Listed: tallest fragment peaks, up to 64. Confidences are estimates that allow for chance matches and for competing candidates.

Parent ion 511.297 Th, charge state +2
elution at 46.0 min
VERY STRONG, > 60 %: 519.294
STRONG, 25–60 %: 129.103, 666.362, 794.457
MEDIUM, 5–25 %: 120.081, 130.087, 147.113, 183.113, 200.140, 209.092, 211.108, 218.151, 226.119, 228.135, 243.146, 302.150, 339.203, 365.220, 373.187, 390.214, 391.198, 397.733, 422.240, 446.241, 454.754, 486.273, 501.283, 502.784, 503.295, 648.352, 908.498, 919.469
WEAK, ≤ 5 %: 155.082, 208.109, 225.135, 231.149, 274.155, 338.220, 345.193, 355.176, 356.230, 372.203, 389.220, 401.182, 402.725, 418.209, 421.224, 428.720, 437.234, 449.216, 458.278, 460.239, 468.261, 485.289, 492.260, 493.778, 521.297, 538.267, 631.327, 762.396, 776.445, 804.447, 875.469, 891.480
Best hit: LNKFPGFAK (0.99)
Calculated mass: 1020.5757 Da
Bond coverage: 8 of 8
Labelled peaks: y1 = 147.113, y2 = 218.151, y3 = 365.220, y4 = 422.240, y5 = 519.294, y6 = 666.362, y7 = 794.457, y7²⁺ = 397.733, y8 = 908.498, y8²⁺ = 454.754, b2 = 228.135, b3 = 356.230, b4 = 503.295, b7 = 804.447, b7²⁺ = 402.725, y1-H2O = 129.103, y1-NH3 = 130.087, y7-NH3²⁺ = 389.220, y8-NH3 = 891.480, y8-NH3²⁺ = 446.241, b2-NH3 = 211.108, b3-H2O = 338.220, b3-NH3 = 339.203, b4-H2O = 485.289, b4-NH3 = 486.273, b4-H2O²⁺ = 243.146, a2 = 200.140, a7 = 776.445, prec-NH3²⁺ = 502.784, int(PG) = 155.082, int(FPG) = 302.150, int(PGFA) = 373.187, int(NKF) = 390.214, int(FPGF) = 449.216, imm. F = 120.081

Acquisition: Organism: Homo sapiens. Fragmentation | HCD.